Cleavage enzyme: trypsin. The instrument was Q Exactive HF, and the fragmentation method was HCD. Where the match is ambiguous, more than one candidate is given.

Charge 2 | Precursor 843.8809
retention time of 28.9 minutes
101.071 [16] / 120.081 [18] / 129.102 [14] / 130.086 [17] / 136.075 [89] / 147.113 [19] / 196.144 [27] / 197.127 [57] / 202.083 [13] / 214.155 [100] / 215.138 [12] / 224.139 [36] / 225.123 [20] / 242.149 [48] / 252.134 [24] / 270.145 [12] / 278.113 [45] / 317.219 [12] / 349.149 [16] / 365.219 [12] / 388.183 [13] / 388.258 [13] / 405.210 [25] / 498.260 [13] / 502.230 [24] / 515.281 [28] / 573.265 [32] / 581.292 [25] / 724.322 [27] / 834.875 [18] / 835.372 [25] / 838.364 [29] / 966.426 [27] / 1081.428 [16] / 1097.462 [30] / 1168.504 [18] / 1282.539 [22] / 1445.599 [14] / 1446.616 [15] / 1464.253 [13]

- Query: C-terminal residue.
  It is lysine (K).

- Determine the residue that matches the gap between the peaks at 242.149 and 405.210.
  The interval measures 163.061 and matches tyrosine (Y), residue mass 163.063.

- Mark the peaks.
  y1 147.113, y6 724.322, y7 838.364, y8 966.426, y9 1097.462, y10 1168.504, y11 1282.539, y12 1445.599, b2 242.149, b3 405.210, y1-H2O 129.102, y1-NH3 130.086, b2-H2O 224.139, b2-NH3 225.123, b3-NH3 388.183, b4-NH3 502.230, b5-NH3 573.265, a1 101.071, a2 214.155, parent-H2O++ 834.875, parent-NH3++ 835.372, internal YN 278.113, internal YNA 349.149, imm F 120.081, imm Y 136.075

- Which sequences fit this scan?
  QLYNAMQNSNDNFK, probability 99%

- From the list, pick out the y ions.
  y1, y6, y7, y8, y9, y10, y11 and y12.

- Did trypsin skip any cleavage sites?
  None.

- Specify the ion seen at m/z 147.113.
  m/z: 147.113 | Ion: y1 | Description: the last residue (K), charge 1+

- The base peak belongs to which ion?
  The identity of the m/z 214.155 peak is a2: the first 2 residues (QL), charge 1+, minus CO.